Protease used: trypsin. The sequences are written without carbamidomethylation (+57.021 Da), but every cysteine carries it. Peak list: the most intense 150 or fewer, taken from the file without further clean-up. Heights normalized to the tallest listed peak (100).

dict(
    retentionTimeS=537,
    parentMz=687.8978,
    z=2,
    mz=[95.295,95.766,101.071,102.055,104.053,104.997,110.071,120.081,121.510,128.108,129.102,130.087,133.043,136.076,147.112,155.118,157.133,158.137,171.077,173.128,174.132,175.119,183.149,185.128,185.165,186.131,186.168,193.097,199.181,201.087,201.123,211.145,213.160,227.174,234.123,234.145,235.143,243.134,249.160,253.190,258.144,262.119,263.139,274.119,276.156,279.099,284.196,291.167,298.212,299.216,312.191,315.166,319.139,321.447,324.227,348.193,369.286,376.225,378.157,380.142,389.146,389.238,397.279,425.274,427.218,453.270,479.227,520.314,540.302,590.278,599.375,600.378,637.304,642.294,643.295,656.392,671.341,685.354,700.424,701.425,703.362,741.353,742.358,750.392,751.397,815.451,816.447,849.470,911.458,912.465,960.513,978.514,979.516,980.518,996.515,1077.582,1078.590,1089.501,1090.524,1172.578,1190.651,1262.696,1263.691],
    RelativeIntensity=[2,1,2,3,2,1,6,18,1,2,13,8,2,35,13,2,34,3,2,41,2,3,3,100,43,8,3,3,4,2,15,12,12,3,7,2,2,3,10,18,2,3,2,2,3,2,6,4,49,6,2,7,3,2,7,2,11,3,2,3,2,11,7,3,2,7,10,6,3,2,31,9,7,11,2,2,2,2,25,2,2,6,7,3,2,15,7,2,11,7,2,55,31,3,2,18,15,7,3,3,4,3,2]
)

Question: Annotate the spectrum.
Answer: 147.11: y1, 276.16: y2, 389.24: y3, 599.38: y5, 700.42: y6, 815.45: y7, 978.51: y8, 1077.58: y9, 185.13: b2, 298.21: b3, 397.28: b4, 129.10: y1-H2O, 130.09: y1-NH3, 258.14: y2-H2O, 157.13: a2, 369.29: a4, 183.15: internal PL-CO, 185.17: internal LV-CO, 199.18: internal LL-CO, 211.15: internal PL, 213.16: internal LV, 227.17: internal LL, 235.14: internal VY-CO, 243.13: internal LE, 263.14: internal VY, 279.10: internal YD, 284.20: internal ALV, 312.19: internal TPL, 324.23: internal PLL, 376.23: internal LVY, 380.14: internal YDT, 425.27: internal TPLL, 427.22: internal DTPL, 453.27: internal PLLE, 102.06: immonium E, 136.08: immonium Y, 158.14: a2 M+1, 186.13: b2 M+1, 186.17: internal LV-CO M+1, 299.22: b3 M+1, 600.38: y5 M+1, 701.43: y6 M+1, 816.45: y7 M+1, 979.52: y8 M+1, 980.52: y8 M+2, 1078.59: y9 M+1

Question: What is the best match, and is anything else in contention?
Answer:
1) LALVYDTPLLEK - very strong

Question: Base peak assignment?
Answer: What appears at m/z 185.128 is b2, namely the first 2 residues (LA), charge 1+.

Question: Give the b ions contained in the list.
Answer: b2, b3 and b4.

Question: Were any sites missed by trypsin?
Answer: No.

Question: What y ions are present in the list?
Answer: y1, y2, y3, y5, y6, y7, y8 and y9.